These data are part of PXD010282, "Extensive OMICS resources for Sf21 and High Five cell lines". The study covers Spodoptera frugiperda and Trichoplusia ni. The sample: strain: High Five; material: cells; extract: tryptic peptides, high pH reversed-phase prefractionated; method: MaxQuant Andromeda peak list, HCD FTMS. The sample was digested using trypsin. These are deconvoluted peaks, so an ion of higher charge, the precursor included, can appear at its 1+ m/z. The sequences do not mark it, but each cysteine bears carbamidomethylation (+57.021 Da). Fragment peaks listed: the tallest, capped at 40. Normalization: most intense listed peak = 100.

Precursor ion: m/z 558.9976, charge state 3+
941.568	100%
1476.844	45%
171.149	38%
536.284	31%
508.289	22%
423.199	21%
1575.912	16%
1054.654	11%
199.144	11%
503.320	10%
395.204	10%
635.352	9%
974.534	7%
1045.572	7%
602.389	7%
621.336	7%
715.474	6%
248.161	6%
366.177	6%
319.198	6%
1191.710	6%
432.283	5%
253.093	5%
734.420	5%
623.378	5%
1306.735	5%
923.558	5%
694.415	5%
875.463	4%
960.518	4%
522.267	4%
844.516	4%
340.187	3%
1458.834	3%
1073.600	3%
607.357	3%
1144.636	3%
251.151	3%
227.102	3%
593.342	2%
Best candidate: VVGIDHIPELVALATK
Confidence: high, 99%
Elemental formula: C77H131N19O22; Theoretical neutral mass: 1673.9716 Da; Share of listed intensity explained: 77%; Backbone bonds with an ion: 13 of 15; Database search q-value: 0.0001; Organism: Trichoplusia ni; Observed mass: 1673.971 Da; Residues the ladder does not order: G3-I4, T15-K16
Annotation: 171.149 is a2; 199.144 is b2; 227.102 is int PE; 248.161 is y2; 251.151 is int HI; 253.093 is int DH; 319.198 is y3; 340.187 is int IPE; 366.177 is int IDH; 423.199 is int GIDH; 432.283 is y4; 503.320 is y5; 593.342 is a6; 602.389 is y6; 621.336 is b6; 623.378 is int PELVAL; 715.474 is y7; 734.420 is b7; 844.516 is y8; 923.558 is y9-H2O; 941.568 is y9; 960.518 is b9; 1054.654 is y10; 1073.600 is b10; 1191.710 is y11; 1306.735 is y12; 1458.834 is y14-H2O; 1476.844 is y14; 1575.912 is y15